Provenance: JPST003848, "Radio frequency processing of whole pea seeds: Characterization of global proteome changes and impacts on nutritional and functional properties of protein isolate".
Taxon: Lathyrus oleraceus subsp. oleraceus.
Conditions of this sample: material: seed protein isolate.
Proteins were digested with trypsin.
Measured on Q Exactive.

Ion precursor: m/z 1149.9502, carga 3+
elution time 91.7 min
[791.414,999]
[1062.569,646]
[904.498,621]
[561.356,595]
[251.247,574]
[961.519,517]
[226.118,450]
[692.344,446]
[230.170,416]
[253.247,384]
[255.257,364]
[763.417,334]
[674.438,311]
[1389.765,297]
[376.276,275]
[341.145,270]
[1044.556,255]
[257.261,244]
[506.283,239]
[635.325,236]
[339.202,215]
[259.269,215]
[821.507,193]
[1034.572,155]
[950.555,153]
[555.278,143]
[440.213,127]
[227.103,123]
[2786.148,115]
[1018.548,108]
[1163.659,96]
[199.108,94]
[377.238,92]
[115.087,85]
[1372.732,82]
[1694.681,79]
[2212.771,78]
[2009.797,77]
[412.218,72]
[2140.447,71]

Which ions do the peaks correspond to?
y1 at 376.28, y3 at 561.36, y4 at 674.44, y5 at 821.51, y6 at 950.56, y8 at 1163.66, y10 at 1389.77, b1 at 377.24, b2 at 506.28, b3 at 635.33, b4 at 692.34, b5 at 791.41, b6 at 904.50, b7 at 961.52, b8 at 1062.57, y10-NH3 at 1372.73, b8-H2O at 1044.56, a5 at 763.42, a8 at 1034.57, internal TP at 199.11, internal PQ at 226.12, internal PE at 227.10, internal PQL at 339.20, internal PEN at 341.15, internal PENV at 440.21, internal PQLTD at 555.28, intact tag at 230.17

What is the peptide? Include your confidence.
(+229.16)-FEEGVIGTPQLTDSLEIPENVEFLGQK(+229.16) - near certain, 99%

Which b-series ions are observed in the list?
b1, b2, b3, b4, b5, b6, b7 and b8.

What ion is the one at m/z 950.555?
m/z 950.555 is labelled y6, which refers to the last 6 residues (EFLGQK), charge 1+.